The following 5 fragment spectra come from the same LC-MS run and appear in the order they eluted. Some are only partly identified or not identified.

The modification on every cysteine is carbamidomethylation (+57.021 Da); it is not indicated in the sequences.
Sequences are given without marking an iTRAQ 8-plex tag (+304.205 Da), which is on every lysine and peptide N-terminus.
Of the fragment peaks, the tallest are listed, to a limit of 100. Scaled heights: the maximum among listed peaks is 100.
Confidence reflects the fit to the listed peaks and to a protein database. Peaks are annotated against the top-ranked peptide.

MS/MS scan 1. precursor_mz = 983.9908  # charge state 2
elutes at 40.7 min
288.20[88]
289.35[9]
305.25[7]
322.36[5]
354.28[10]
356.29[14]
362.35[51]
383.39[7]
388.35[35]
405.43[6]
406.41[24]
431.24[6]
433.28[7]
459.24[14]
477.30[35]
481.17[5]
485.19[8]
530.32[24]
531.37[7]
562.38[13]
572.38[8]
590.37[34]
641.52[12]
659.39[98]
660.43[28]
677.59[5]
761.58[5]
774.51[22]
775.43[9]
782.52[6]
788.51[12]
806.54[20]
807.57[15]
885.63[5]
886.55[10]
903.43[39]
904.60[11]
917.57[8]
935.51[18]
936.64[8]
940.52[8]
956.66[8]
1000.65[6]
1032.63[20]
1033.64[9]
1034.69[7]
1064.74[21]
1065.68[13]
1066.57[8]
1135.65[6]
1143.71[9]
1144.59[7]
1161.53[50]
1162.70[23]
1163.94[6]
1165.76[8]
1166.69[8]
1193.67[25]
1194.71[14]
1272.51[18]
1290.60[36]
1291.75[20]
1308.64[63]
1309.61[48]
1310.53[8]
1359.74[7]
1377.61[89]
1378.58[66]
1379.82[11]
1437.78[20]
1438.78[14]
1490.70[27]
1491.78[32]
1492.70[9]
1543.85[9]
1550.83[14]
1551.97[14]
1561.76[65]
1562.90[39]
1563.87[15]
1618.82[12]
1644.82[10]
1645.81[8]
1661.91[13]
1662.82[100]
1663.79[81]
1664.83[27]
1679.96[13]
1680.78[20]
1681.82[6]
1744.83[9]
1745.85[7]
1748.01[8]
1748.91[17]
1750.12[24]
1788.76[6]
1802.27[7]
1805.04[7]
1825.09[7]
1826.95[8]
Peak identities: y2 +LR = 288.20, y4 +LE = 530.32, y5 +E = 659.39, y6 +D = 774.51, y7 +E = 903.43, y8 +E = 1032.63, y9 +E = 1161.53, y10 +E = 1290.60, y11 +S = 1377.61, y12 +L = 1490.70, y13 +A = 1561.76, b1 +T = 406.41, b2 +A = 477.30, b3 +L = 590.37, b4 +S = 677.59, b5 +E = 806.54, b6 +E = 935.51, b8 +EE = 1193.67, b9 +D = 1308.64, b10 +E = 1437.78, b11 +L = 1550.83, y10-H2O = 1272.51, y11-H2O = 1359.74, b2-H2O = 459.24, b3-H2O = 572.38, b5-H2O = 788.51, b6-H2O = 917.57, a3 = 562.38, y4 isotope = 531.37, y5 isotope = 660.43, y6 isotope = 775.43, y7 isotope = 904.60, b6 isotope = 936.64, y8 isotope = 1033.64, y9 isotope = 1162.70, b8 isotope = 1194.71, y10 isotope = 1291.75, b9 isotope = 1309.61, y11 isotope = 1378.58, b10 isotope = 1438.78, y12 isotope = 1491.78, b11 isotope = 1551.97, y13 isotope = 1562.90
Best candidate: TALSEEEEDELELR, probability 99%
Protein match: Midasin (Mdn1, A0A0G2K9L9)

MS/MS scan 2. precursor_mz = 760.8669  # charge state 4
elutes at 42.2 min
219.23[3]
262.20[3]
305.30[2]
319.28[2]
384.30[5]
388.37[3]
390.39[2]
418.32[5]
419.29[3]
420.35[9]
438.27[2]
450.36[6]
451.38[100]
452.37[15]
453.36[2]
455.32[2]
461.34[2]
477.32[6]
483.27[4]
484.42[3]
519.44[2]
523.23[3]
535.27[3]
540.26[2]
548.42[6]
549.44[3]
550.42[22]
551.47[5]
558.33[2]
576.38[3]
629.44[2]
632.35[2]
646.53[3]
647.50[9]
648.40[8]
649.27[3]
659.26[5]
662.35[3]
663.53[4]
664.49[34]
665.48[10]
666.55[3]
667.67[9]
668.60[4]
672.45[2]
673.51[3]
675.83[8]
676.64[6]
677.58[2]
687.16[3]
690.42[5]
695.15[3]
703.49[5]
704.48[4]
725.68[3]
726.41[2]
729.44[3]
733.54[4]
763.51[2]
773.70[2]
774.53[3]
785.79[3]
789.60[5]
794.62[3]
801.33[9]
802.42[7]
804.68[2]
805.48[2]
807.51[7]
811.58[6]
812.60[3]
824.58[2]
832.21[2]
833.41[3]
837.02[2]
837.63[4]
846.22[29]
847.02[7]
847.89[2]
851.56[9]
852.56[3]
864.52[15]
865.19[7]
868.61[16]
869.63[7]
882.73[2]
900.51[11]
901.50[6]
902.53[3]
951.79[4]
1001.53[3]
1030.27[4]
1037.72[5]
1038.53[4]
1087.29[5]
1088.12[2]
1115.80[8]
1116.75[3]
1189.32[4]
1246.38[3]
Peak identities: y1 +K = 451.38, y2 +V = 550.42, y4 +GG = 664.49, y29^3 = 846.22, y4-NH3 = 647.50, y1 isotope = 452.37, y2 isotope = 551.47, y4 isotope = 665.48
Best candidate: GGSGGGGGSSGGSYGGSSGGGRGGSSSGGGVK, probability 80%

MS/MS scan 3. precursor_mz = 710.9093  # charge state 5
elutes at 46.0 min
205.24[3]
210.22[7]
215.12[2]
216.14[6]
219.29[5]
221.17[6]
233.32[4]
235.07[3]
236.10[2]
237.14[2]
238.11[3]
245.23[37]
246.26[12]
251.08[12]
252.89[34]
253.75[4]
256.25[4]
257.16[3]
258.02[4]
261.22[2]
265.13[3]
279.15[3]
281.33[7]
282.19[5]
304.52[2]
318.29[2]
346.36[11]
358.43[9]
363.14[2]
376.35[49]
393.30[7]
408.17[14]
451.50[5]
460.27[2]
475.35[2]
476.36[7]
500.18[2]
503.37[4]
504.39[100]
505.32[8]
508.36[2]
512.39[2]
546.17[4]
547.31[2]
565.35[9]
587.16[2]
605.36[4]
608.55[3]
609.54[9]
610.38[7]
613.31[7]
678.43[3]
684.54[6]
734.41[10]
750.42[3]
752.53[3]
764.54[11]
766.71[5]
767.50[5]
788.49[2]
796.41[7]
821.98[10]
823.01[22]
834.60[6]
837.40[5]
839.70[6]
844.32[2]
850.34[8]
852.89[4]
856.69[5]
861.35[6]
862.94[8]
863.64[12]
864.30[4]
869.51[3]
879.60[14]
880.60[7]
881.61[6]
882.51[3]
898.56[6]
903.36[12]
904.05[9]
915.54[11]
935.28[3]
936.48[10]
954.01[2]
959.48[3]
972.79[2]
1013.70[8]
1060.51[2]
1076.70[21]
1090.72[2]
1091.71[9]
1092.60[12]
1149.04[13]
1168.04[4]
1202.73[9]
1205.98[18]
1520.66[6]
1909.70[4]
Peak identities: y4^2 = 281.33, y13^2 = 821.98, y14^2 +Y = 903.36, y15^2 +T = 954.01, b1 +A = 376.35, b2 +Q = 504.39, b2^2 = 252.89, b4 +PY = 764.54, b5 +D = 879.60, b7 +PN = 1090.72, b11^2 = 823.01, y6-H2O = 837.40, b6-NH3 = 959.48, a2 = 476.36, b2 isotope = 505.32, b5 isotope = 880.60
Best candidate: AQPYDPNFYDETYDYGGFTM(+15.99)M(+15.99)FDDRR, probability 90%

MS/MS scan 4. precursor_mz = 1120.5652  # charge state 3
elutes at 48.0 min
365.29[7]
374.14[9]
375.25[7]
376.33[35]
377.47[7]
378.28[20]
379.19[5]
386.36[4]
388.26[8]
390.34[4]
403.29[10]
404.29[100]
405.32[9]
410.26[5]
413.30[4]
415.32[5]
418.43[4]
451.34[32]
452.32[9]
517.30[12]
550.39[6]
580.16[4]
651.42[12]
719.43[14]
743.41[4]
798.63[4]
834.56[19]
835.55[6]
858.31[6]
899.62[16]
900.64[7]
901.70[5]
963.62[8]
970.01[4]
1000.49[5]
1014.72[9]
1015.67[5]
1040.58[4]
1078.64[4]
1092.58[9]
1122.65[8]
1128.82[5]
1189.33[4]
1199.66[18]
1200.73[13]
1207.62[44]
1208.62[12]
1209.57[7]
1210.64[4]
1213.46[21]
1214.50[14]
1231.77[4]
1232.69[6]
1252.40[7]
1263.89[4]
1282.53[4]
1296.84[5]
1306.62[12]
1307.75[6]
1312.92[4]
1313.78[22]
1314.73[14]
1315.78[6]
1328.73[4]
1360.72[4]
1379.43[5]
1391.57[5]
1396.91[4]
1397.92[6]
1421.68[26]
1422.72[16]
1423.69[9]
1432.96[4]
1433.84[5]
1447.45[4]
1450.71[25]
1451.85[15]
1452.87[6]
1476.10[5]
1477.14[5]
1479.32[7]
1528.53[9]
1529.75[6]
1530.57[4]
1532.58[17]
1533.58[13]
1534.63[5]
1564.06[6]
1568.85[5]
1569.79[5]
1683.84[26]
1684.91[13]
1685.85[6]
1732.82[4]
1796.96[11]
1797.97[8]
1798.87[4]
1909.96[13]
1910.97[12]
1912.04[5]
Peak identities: y1 +K = 451.34, y2 +V = 550.39, y3 +T = 651.42, y4 +F = 798.63, y5 +T = 899.62, y6 +D = 1014.72, y8 +AN = 1199.66, y9 +N = 1313.78, y10 +H = 1450.71, y14^2 = 970.01, y19^2 = 1263.89, b1 +V = 404.29, b2 +L = 517.30, b4 +SD = 719.43, b5 +D = 834.56, b6 +E = 963.62, b7 +E = 1092.58, b8 +D = 1207.62, b9 +V = 1306.62, b10 +D = 1421.68, b11 +F = 1568.85, b12 +D = 1683.84, b13 +I = 1796.96, b14 +I = 1909.96, y10-NH3 = 1433.84, a1 = 376.33, b1 isotope = 405.32, y1 isotope = 452.32, b5 isotope = 835.55, y5 isotope = 900.64, y6 isotope = 1015.67, y8 isotope = 1200.73, b8 isotope = 1208.62, b9 isotope = 1307.75, y9 isotope = 1314.73, b10 isotope = 1422.72, y10 isotope = 1451.85, b11 isotope = 1569.79, b12 isotope = 1684.91, b13 isotope = 1797.97, b14 isotope = 1910.97
Best candidate: VLSDDEEDVDFDIIHNANDTFTVK, probability 99%
Protein match: Filamin B (Flnb, A0A0G2JXT8)

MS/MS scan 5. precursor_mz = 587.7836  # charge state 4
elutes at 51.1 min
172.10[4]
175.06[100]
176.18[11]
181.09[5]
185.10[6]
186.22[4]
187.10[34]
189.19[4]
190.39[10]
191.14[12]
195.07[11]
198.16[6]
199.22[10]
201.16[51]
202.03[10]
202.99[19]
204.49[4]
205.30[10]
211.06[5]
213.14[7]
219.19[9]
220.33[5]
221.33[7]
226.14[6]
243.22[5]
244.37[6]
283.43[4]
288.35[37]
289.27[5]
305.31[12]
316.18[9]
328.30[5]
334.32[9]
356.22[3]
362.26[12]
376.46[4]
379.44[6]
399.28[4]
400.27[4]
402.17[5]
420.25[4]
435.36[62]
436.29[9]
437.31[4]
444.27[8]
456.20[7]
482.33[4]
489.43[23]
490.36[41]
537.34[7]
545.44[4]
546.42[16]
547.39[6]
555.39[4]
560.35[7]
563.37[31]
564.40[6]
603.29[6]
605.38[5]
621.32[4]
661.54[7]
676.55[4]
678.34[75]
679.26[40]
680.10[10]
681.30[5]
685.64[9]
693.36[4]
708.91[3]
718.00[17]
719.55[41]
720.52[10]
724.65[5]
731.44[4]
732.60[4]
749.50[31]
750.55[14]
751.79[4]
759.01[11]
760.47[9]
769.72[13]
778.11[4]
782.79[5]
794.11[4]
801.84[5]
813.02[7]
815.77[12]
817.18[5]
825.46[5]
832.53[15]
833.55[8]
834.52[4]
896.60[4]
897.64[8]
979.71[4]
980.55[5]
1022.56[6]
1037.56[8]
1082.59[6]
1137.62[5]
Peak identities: y1 +R = 175.06, y2 +L = 288.35, y3 +F = 435.36, y4 +Q = 563.37, y5 +D = 678.34, y6 +A = 749.50, y7 +F = 896.60, y12^2 = 685.64, y13^2 +M(+15.99) = 759.01, y14^2 +L = 815.77, b1 +G = 362.26, b2 +Q = 490.36, b4 +ND = 719.55, b5 +L = 832.53, b8 +M(+15.99)GT = 1137.62, y4-NH3 = 546.42, y6-H2O = 731.44, b11-H2O^2 = 718.00, a1 = 334.32, y3 isotope = 436.29, y4-NH3 isotope = 547.39, y4 isotope = 564.40, y5 isotope = 679.26, b4 isotope = 720.52, y6 isotope = 750.55, b5 isotope = 833.55
Best candidate: GQNDLM(+15.99)GTAEDFADQFLR, probability 99%
Protein match: Surfeit locus protein 1 (Surf4, A0A8L2UMZ7)

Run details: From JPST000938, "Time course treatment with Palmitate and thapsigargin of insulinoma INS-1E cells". The sample was obtained from Rattus rattus. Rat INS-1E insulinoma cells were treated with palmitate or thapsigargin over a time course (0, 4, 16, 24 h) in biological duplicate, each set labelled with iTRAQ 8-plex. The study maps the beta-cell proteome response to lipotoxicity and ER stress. Sample details: material: INS-1E insulinoma cells; strain: INS-1E. Protease for the digest: trypsin. MS2 spectra: CID, acquired on LTQ Orbitrap Velos. Fragment tolerance: 0.5 m/z.